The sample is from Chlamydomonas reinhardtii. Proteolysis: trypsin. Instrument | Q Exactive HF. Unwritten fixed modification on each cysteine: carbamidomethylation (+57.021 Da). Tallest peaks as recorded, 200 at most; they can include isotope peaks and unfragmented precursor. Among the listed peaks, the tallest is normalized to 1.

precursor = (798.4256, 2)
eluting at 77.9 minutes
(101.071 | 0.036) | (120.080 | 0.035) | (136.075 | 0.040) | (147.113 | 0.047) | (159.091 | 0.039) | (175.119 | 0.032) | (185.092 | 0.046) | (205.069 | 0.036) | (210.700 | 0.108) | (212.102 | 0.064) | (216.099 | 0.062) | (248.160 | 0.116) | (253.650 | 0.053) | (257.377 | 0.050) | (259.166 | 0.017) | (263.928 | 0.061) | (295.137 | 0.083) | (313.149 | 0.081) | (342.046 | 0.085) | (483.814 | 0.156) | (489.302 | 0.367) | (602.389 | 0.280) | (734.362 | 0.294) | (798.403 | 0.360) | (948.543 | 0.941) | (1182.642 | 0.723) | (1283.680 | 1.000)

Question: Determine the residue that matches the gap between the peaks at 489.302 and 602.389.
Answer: Observed difference: 113.087. Matching residue: leucine or isoleucine (L/I). Residue mass: 113.084.

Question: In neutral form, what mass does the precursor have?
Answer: 1594.837 Da, which is the difference m/z − 1.00728 multiplied by 2.

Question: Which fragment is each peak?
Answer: Q immonium = 101.071; F immonium = 120.080; y1 = 147.113; b2 = 185.092; SQ internal = 216.099; y2 = 248.160; b3-H2O = 295.137; b3 = 313.149; y5 = 489.302; y6 = 602.389; y9 = 948.543; y11 = 1182.642; y12 = 1283.680

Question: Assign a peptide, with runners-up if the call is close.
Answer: PSQTSFFQALGIATK
How sure: secure

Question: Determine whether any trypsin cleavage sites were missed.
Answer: Zero missed sites.